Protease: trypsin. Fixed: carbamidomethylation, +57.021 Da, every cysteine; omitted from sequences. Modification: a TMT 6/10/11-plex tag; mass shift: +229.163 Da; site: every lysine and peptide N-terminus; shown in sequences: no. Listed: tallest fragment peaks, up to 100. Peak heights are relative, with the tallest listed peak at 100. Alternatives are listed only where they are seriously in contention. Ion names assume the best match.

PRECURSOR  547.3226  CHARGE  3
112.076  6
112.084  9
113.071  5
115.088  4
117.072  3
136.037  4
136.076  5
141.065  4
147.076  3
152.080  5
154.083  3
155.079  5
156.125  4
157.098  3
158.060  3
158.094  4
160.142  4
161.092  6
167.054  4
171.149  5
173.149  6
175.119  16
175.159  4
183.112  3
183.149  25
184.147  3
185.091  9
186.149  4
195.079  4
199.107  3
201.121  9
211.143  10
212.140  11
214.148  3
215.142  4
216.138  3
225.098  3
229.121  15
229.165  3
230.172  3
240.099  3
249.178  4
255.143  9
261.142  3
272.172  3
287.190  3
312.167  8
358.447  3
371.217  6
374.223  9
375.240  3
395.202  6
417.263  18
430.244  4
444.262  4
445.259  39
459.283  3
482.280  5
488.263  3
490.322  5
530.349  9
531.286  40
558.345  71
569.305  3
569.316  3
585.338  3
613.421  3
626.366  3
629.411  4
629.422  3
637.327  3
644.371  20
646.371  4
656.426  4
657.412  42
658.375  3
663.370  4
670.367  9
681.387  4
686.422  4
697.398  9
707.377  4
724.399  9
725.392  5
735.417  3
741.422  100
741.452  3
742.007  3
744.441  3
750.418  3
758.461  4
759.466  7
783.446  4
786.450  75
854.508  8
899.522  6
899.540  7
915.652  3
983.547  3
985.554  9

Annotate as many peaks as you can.
175.119 y1, 272.172 y2, 430.244 y4, 531.286 y5, 644.371 y6, 741.422 y7, 371.217 y7++, 854.508 y8, 983.547 y9, 287.190 b1, 374.223 b2, 445.259 b3, 558.345 b4, 657.412 b5, 786.450 b6, 899.540 b7, 158.094 y1-NH3, 255.143 y2-NH3, 312.167 y3-NH3, 626.366 y6-H2O, 724.399 y7-NH3, 417.263 a3, 530.349 a4, 758.461 a6, 183.149 internal LP-CO, 211.143 internal LP, 230.172 whole tag

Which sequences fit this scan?
1. GSAIVELPITTGPR - 0.99

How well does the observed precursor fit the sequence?
The error is -2.9 ppm, given a calculated m/z of 547.3242.

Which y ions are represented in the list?
y1, y2, y4, y5, y6, y7, y8 and y9.